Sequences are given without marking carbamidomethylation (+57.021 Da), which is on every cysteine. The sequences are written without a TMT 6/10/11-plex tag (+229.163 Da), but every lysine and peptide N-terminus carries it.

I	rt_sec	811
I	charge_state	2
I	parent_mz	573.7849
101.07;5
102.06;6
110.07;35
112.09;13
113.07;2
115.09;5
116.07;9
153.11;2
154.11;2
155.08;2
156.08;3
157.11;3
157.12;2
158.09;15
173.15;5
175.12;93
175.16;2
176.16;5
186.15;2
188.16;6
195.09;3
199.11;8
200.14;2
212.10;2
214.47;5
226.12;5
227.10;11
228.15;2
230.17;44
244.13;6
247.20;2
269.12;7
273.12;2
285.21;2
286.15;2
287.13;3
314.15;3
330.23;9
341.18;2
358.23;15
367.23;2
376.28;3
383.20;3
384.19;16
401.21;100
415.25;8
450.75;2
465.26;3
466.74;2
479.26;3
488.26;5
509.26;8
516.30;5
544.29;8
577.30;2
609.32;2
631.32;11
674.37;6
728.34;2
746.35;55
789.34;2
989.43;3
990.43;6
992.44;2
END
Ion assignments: 401.21 -> y(3), 175.12 -> y(1), 746.35 -> b(5), 230.17 -> whole tag, 384.19 -> y(3)-17, 358.23 -> b(1), 158.09 -> y(1)-17, 112.09 -> imm R-17, 631.32 -> b(4), 227.10 -> internal PE, 330.23 -> a(1), 544.29 -> b(3), 415.25 -> b(2), 199.11 -> internal PE-28, 102.06 -> imm E, 101.07 -> imm Q, 516.30 -> a(3), 383.20 -> y(3)-18, 287.13 -> y(2)-17, 157.11 -> y(1)-18, 789.34 -> y(7), 728.34 -> b(5)-18, 286.15 -> y(2)-18
What it could be:
1. QGESDPER - very strong, 99%
Formula: C43[13C]4H76N13[15N]O19 | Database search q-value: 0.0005 | Stretches of unproven order: P6-E7

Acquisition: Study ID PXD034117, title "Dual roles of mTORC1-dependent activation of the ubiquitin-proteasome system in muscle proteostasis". Derived from Mus musculus. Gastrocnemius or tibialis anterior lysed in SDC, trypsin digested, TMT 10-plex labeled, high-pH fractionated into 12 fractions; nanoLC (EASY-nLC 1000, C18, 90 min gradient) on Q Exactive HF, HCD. Conditions of this sample: material: skeletal muscle. Proteolytic enzyme: trypsin. MS/MS acquired on Q Exactive HF.